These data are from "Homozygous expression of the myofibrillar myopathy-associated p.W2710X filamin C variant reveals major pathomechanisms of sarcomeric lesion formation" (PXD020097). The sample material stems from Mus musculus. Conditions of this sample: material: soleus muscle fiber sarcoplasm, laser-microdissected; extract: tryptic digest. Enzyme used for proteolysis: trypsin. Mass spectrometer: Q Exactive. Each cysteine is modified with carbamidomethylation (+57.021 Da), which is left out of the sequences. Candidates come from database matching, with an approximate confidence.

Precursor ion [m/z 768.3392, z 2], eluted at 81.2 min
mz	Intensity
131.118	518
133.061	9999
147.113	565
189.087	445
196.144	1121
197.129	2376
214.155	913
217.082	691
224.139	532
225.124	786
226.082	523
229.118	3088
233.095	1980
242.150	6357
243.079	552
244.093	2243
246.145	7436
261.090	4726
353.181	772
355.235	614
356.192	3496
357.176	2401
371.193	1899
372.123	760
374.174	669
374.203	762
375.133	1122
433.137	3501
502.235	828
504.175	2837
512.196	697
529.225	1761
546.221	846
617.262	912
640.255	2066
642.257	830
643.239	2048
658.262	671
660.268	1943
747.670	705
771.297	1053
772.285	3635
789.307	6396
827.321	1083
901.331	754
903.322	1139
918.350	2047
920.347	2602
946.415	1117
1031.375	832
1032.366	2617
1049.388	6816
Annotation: y1 = 133.061 | y2 = 246.145 | y3 = 374.203 | b2 = 261.090 | b4 = 433.137 | b5 = 546.221 | b6 = 660.268 | b7 = 789.307 | b8 = 920.347 | b9 = 1049.388 | y2-NH3 = 229.118 | y3-H2O = 356.192 | y3-NH3 = 357.176 | b2-H2O = 243.079 | b6-H2O = 642.257 | b6-NH3 = 643.239 | b7-H2O = 771.297 | b7-NH3 = 772.285 | b8-NH3 = 903.322 | b9-H2O = 1031.375 | b9-NH3 = 1032.366 | a2 = 233.095 | int IQ-CO = 214.155 | int NE-H2O = 226.082 | int IQ = 242.150 | int NE = 244.093 | int EIQ-H2O = 353.181 | int IQL = 355.235 | int EIQ = 371.193 | int MEI = 374.174 | int NEM = 375.133 | int MEIQ = 502.235 | int NEME = 504.175
Assignment: MEGDLNEMEIQLN
Assignment confidence: 0.99
Competing matches: nothing close
Modifications: none | Theoretical neutral mass: 1534.6643 Da | Error: -0.3 ppm | Intensity explained: 82% | Backbone bonds with an ion: 10 of 12 | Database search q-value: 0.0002 | Precursor neutral mass: 1534.664 Da